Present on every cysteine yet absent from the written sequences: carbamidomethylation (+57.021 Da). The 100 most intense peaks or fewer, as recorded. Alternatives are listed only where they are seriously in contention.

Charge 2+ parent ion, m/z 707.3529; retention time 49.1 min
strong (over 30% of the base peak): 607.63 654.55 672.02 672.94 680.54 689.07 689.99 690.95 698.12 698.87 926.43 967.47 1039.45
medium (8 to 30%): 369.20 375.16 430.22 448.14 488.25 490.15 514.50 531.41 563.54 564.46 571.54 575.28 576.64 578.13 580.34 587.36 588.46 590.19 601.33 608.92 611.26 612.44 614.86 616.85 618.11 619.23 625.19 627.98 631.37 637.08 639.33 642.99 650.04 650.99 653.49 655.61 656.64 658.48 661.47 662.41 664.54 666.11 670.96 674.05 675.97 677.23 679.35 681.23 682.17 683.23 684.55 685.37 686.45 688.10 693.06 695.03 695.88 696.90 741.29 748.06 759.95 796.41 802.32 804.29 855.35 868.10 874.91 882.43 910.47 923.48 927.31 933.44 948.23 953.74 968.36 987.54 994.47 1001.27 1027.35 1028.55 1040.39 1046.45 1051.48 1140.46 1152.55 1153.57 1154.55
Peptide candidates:
* NFLLANEYQSSK (99%)
Modified residues: none; Molecular formula: C63H96N16O21; Theoretical neutral mass: 1412.6936 Da; Error: -1.7 ppm; Cleavages seen: 6 of 11; Measured neutral mass: 1412.691 Da
Identified fragments: b3 375.16, b4 488.25, p-H2O 2+ 698.12, y6 741.29, b7 802.32, y7 855.35, y8 926.43, y8 iso1 927.31, y9 1039.45, y9 iso1 1040.39, y10 1152.55, y10 iso1 1153.57

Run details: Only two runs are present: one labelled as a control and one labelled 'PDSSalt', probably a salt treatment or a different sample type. Enzyme: trypsin. Fragmented by CID. Fragment m/z values are accurate only to about 0.5.